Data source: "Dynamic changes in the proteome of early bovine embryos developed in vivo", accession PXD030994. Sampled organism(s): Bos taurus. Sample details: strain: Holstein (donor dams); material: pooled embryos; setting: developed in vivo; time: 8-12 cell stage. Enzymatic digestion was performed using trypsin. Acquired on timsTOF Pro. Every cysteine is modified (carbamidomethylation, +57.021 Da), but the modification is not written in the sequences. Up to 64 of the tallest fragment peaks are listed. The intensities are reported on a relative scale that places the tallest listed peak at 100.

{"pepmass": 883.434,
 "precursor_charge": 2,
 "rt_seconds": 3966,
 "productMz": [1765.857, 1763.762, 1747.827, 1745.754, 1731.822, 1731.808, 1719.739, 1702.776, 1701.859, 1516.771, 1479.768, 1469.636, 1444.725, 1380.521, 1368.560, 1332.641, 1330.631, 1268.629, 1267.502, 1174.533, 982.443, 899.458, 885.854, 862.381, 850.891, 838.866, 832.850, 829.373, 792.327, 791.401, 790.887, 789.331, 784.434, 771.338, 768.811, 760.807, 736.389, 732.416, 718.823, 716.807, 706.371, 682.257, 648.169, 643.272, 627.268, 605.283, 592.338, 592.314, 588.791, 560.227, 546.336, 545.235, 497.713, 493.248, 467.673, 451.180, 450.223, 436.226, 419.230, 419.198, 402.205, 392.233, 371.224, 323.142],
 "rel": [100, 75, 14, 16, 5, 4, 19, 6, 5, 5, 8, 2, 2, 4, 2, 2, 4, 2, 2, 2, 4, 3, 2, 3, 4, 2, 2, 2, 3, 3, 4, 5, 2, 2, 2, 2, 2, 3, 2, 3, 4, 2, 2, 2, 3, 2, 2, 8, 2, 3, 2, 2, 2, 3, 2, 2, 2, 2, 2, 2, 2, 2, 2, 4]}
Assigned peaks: b3 at 323.142; b4-NH3 at 419.198; b4 at 436.226; b5 at 493.248; b6 at 592.314; y6 at 784.434; y14 2+ at 790.887; y7 at 899.458; b10 at 982.443; y10 at 1174.533; y12 at 1330.631; y14-CH4SO at 1516.771; precursor at 1765.857
Possible sequences:
#1 ANHLGVM(+15.99)AGDIYSVFR 0.90
Modified residues: oxidation on M7
Formula: C78H120N22O23S
Backbone bonds with an ion: 7 of 15
Measured neutral mass: 1764.853 Da
Order not shown by the fragments: A1-N2, M7-G9, I11-R16